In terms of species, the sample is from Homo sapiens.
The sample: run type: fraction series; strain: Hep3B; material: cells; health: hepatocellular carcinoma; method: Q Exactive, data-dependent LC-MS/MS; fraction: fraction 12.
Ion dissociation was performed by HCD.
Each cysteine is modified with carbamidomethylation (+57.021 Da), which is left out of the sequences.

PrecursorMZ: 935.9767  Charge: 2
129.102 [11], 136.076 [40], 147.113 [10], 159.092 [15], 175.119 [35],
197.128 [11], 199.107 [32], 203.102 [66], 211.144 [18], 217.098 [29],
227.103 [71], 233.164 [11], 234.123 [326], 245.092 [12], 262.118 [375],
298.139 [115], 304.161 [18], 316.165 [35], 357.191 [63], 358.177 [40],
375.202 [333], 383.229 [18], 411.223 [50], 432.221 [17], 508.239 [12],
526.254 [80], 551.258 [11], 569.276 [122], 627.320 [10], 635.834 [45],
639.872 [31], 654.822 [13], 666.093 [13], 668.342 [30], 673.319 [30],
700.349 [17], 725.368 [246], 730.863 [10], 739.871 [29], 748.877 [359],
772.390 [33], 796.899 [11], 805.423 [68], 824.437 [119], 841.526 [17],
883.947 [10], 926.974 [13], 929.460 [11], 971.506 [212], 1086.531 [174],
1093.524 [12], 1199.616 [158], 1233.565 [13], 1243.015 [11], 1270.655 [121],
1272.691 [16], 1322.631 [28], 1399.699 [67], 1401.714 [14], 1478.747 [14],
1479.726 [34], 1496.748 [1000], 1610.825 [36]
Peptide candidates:
1. NFLPEALDFVGVHQER | 0.99
Mods: none
Formula: C85H127N23O25
Monoisotopic mass: 1869.9373 Da
Precursor error: +0.8 ppm
Backbone bonds with an ion: 14 of 15
Protein: Nucleoporin NUP188 (NUP188, Q5SRE5)
Protein positions: 1414-1429
Neutral mass: 1869.939 Da
Explained peaks: 175.12 -> y1; 199.11 -> internal PE-CO; 211.14 -> internal LP; 227.10 -> internal PE; 234.12 -> a2; 245.09 -> b2-NH3; 262.12 -> b2; 298.14 -> internal PEA; 304.16 -> y2; 357.19 -> b3-H2O; 358.18 -> b3-NH3; 375.20 -> b3; 411.22 -> internal LPEA; 432.22 -> y3; 526.25 -> internal PEALD; 569.28 -> y4; 627.32 -> y11-NH3++; 635.83 -> y11++; 668.34 -> y5; 673.32 -> internal PEALDF; 700.35 -> y12++; 725.37 -> y6; 739.87 -> y13-H2O++; 748.88 -> y13++; 796.90 -> y14-NH3++; 805.42 -> y14++; 824.44 -> y7; 926.97 -> precursor-H2O++; 971.51 -> y8; 1086.53 -> y9; 1199.62 -> y10; 1270.66 -> y11; 1399.70 -> y12; 1478.75 -> y13-H2O; 1479.73 -> y13-NH3; 1496.75 -> y13